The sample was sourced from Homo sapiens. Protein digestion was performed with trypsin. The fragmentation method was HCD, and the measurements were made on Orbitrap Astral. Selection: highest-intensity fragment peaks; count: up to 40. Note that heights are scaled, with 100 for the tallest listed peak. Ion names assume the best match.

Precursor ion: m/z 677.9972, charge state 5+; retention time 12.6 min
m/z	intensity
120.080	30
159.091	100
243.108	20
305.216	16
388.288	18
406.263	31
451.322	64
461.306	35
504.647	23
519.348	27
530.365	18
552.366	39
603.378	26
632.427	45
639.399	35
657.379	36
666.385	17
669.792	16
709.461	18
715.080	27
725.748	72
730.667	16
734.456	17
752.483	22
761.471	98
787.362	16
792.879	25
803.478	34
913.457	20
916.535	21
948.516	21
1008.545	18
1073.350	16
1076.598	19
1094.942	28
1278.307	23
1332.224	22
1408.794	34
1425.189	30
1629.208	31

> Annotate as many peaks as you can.
451.322 [y1] | 552.366 [y2] | 639.399 [y3] | 752.483 [y4] | 406.263 [b1] | 519.348 [b2] | 632.427 [b3] | 761.471 [b4] | 1076.598 [b6] | 803.478 [b8++] | 1408.794 [b19-H2O++] | 243.108 [internal-NQ] | 530.365 [internal-PK[+304.2071]] | 159.091 [imm(W)] | 305.216 [intact tag]

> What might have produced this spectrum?
[+304.2071]-TILEWEPK[+304.2071]PVNQVYTVQISTK[+304.2071] - secure, 99%